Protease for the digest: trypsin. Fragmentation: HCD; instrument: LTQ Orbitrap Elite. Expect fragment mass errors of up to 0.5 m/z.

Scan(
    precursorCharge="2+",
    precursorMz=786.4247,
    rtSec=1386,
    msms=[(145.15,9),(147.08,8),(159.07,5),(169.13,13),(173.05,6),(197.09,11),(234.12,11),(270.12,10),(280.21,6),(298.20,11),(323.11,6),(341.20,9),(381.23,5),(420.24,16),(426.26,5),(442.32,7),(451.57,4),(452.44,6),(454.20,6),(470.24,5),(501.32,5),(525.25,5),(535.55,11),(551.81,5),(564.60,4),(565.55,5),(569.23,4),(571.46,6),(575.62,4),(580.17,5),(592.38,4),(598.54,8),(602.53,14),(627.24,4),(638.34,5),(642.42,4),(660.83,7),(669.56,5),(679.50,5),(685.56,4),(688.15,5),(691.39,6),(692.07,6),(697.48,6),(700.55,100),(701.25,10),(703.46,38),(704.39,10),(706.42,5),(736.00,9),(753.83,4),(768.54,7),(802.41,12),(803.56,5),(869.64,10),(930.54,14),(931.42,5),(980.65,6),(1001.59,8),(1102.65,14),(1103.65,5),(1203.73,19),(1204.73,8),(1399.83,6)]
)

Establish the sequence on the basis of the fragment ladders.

The precursor's neutral mass is 1570.835 Da, given m/z 786.4247 and charge 2+.

y-ion ladder, read starting at the C-terminus, from H2O plus a proton (19.018):
y1 147.08: +128.06 = K/Q
y2 234.12: +87.04 = S
y3 420.24: +186.12 = W
y4 535.55: +115.31 = D
y6 703.46: +167.91 = a gap that fits A + P (order open)
y7 802.41: +98.95 = V
y8 930.54: +128.13 = K/Q
y9 1001.59: +71.05 = A
y10 1102.65: +101.06 = T
y11 1203.73: +101.08 = T
y13 1399.83: +196.10 = a gap that fits P + V (order open)
The gap from the last y ion to the whole peptide (MH+) is 172.01, which corresponds to a gap that fits A + T, or D + G (order open)

The b ladder begins at 1.007 (a proton) and is read from the N-terminus:
b2 173.05: +172.04 = a gap that fits A + T, or D + G (order open)
b3 270.12: +97.07 = P
b5 470.24: +200.12 = a gap that fits A + E, or C + P, or L/I + S, or T + V (order open)
b6 571.46: +101.22 = T
b7 642.42: +70.96 = A
b9 869.64: +227.22 = a gap that fits A + R, or K/Q + V, or L/I + N (order open)

The complement of y 1203.73 lies 99.00 from b 270.12: V

Sequence with mass gaps: [172.04 Da]PVTTA(K/Q)V[167.91 Da]DWS(K/Q).

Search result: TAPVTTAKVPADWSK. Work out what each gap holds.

TA weighs 172.085, for the gap of 172.04.
PA weighs 168.090, for the gap of 167.91.
The whole peptide comes to 1570.836 Da, against 1570.835 measured.

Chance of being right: 99%
Ion assignments:
145.15: a2
147.08: y1
159.07: immonium W
173.05: b2
234.12: y2
270.12: b3
341.20: a4
420.24: y3
442.32: a5
452.44: b5-H2O
470.24: b5
501.32: y9²⁺
535.55: y4
551.81: y10²⁺
571.46: b6
602.53: y11²⁺
642.42: b7
700.55: y13²⁺
703.46: y6
704.39: y6+i
736.00: y14²⁺
802.41: y7
803.56: y7+i
869.64: b9
930.54: y8
931.42: y8+i
1001.59: y9
1102.65: y10
1103.65: y10+i
1203.73: y11
1204.73: y11+i
1399.83: y13